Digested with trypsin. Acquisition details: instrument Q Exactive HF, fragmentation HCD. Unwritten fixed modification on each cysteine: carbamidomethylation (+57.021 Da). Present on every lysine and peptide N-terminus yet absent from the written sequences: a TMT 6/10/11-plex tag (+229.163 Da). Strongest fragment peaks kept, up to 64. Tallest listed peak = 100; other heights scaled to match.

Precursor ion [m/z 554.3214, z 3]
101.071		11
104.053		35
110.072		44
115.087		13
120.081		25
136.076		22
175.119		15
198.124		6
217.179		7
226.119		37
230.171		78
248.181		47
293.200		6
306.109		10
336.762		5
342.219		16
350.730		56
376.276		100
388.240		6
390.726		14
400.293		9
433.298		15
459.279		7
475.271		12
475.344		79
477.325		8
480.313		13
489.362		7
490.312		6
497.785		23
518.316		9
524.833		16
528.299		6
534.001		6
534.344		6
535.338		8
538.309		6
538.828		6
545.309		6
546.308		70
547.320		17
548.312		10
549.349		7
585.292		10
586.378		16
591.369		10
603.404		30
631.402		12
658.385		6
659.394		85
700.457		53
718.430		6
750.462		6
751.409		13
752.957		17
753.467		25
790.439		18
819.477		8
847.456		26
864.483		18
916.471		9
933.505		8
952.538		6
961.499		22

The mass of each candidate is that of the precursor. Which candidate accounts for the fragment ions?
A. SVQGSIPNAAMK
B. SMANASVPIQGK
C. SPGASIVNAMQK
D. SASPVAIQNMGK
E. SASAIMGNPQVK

Best fit: E
Count the b and y ions that match: 1 for A, 2 for B, 1 for C, 5 for D and 12 for E.

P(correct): 99%
What each peak is: 101.071 [Imm-Q]; 104.053 [Imm-M]; 198.124 [internal PQ-28]; 226.119 [internal PQ]; 230.171 [cleaved tag]; 342.219 [y4-17(2+)]; 350.730 [y4(2+)]; 376.276 [y1]; 388.240 [b2]; 475.271 [b3]; 475.344 [y2]; 518.316 [a4]; 528.299 [b4-18]; 546.308 [b4]; 548.312 [p-18(3+)]; 586.378 [y3-17]; 603.404 [y3]; 631.402 [a5]; 659.394 [b5]; 700.457 [y4]; 790.439 [b6]; 847.456 [b7]; 933.505 [a8]; 961.499 [b8]